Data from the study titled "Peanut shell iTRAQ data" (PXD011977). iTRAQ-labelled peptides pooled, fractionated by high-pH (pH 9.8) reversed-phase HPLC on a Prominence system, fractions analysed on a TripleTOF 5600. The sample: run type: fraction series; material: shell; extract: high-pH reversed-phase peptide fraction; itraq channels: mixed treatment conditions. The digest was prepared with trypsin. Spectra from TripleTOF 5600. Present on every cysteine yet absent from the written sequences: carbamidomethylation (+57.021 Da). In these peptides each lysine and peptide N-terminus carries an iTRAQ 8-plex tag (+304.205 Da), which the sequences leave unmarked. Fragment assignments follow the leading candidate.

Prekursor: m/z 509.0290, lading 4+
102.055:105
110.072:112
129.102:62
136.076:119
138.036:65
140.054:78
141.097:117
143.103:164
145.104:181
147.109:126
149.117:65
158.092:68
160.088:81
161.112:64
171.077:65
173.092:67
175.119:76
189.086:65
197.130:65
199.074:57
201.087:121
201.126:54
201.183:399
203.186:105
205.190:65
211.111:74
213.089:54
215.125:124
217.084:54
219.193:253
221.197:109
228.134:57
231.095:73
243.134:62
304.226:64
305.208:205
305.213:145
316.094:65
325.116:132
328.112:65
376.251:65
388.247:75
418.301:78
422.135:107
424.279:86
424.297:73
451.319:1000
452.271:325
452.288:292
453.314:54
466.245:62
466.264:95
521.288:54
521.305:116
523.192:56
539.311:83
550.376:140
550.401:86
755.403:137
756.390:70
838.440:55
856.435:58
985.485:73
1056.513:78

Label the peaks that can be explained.
y1+ at 451.319 | y2+ at 550.376 | b1+ at 452.288 | b2+ at 539.311 | b5+ at 856.435 | b6+ at 985.485 | b7+ at 1056.513 | b2-H2O+ at 521.305 | b5-H2O+ at 838.440 | a1+ at 424.279 | Imm-E at 102.055 | whole tag at 305.213

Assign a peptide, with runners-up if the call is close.
FSTDTEAELNAVK
Conf.: 99%

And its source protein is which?
Formate--tetrahydrofolate ligase (Ahy_A09g041768, A0A445BDW2), residues 460 to 472.

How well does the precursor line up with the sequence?
Since the calculated m/z is 509.0307, the error works out to -3.4 ppm.